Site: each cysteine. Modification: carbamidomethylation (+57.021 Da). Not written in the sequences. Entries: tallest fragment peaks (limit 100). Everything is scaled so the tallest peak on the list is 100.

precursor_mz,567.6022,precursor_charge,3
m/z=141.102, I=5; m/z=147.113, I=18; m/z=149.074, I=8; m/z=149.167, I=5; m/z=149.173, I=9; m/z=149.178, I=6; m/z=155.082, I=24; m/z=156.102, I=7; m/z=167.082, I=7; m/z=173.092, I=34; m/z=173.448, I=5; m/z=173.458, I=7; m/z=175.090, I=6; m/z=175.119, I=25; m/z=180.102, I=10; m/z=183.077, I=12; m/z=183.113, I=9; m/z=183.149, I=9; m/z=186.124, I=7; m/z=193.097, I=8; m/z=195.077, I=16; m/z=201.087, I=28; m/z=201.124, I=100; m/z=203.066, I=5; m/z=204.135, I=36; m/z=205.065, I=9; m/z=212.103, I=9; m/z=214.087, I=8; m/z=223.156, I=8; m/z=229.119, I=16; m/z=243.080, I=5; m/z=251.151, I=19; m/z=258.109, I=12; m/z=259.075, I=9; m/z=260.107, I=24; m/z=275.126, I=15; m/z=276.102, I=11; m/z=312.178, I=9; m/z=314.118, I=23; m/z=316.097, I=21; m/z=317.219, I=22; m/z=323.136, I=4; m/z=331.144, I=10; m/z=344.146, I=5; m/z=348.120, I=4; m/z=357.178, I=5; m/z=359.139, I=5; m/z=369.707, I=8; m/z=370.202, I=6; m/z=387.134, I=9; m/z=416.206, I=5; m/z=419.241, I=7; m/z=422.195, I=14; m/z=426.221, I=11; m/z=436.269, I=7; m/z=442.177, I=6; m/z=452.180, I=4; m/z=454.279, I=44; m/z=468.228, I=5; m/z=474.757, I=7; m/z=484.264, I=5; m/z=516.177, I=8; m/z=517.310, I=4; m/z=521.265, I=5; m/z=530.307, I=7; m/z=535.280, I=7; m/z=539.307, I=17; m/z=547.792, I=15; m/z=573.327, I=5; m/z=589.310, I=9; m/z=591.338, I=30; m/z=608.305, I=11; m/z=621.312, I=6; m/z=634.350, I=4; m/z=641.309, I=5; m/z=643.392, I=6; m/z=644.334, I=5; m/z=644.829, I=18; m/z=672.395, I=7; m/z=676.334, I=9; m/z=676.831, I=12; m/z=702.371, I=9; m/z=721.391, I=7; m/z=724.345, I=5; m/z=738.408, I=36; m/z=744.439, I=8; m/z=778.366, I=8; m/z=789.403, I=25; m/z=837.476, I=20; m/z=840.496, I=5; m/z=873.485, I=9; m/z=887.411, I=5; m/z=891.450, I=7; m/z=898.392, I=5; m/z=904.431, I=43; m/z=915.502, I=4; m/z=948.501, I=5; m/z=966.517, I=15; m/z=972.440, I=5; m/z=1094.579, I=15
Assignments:
| m/z | ion |
|---|---|
| 147.113 | y1 +K |
| 204.135 | y2 +G |
| 317.219 | y3 +L |
| 454.279 | y4 +H |
| 591.338 | y5 +H |
| 738.408 | y6 +F |
| 369.707 | y6^2 |
| 837.476 | y7 +V |
| 419.241 | y7^2 |
| 966.517 | y8 +E |
| 1094.579 | y10 +GA |
| 547.792 | y10^2 |
| 621.312 | y11^2 +M(+15.99) |
| 201.087 | b2 +EA |
| 186.124 | y2-H2O |
| 436.269 | y4-H2O |
| 948.501 | y8-H2O |
| 474.757 | y8-H2O^2 |
| 589.310 | y11-CH4SO^2 |
| 676.334 | y12-H2O^2 |
| 676.831 | y12-NH3^2 |
| 183.077 | b2-H2O |
| 314.118 | b3-H2O |
| 442.177 | b4-H2O |
| 173.092 | a2 |
| 258.109 | GAE internal |
| 276.102 | M(+15.99)GA internal |
| 331.144 | AMQ internal |
| 357.178 | GAEV internal |
| 422.195 | FHH internal |
| 521.265 | VFHH internal |
| 535.280 | FHHL internal |
Candidate: EAMQM(+15.99)GAEVFHHLGK
P(correct): 99%
Modifications: oxidation on M5 | Chemical formula: C73H113N21O22S2 | Calculated mass: 1699.7810 Da | Matched intensity: 40% | Bonds covered: 11 of 14 | Species: Fusobacterium nucleatum | Residues the ladder does not order: E1-A2, M3-Q4, G6-A7

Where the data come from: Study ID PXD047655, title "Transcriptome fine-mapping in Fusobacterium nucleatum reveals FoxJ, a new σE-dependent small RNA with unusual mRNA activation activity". The sample is from Fusobacterium nucleatum subsp. nucleatum ATCC 23726. The proteins were cleaved with trypsin. Measured on Orbitrap Fusion (HCD).